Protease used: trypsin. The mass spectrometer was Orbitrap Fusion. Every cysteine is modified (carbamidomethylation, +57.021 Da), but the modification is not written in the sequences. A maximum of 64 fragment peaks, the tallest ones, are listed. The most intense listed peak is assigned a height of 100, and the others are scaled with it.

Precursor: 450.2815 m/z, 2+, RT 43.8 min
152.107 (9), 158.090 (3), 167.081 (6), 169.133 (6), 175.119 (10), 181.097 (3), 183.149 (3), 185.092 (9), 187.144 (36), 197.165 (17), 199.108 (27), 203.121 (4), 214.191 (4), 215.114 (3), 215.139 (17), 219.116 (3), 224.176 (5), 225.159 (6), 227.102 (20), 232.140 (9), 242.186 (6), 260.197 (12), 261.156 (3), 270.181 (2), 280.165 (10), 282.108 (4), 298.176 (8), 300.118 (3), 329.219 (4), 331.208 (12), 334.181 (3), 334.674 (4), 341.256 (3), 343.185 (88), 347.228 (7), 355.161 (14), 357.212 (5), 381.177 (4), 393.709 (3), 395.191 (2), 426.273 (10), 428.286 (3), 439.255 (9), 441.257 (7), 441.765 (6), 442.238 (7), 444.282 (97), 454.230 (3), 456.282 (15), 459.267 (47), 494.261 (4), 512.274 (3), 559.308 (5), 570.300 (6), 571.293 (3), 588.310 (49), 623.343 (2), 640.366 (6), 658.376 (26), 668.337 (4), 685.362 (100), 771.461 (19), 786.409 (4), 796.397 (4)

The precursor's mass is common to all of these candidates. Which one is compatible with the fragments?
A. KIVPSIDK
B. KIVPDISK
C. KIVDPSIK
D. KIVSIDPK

(C)

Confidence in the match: 99%
Fragment matches:
a2 214.191
b2-H2O 224.176
b2-NH3 225.159
b2 242.186
y2 260.197
int. PSI-H2O 280.165
int. DPS-H2O 282.108
int. PSI 298.176
int. DPS 300.118
y3-H2O 329.219
b3 341.256
y3 347.228
y4-H2O 426.273
a4 428.286
b4-NH3 439.255
parent-NH3^2 441.765
y4 444.282
b4 456.282
y5 559.308
b6-NH3 623.343
b6 640.366
y6 658.376
y7 771.461
Likely co-fragmented peptide: LTPEQVGR, 2+, precursor 450.25. Ions: y1 175.119, b2 215.139, y2 232.140, y3 331.208, y4 459.267, y5 588.310, y6 685.362, y7 786.409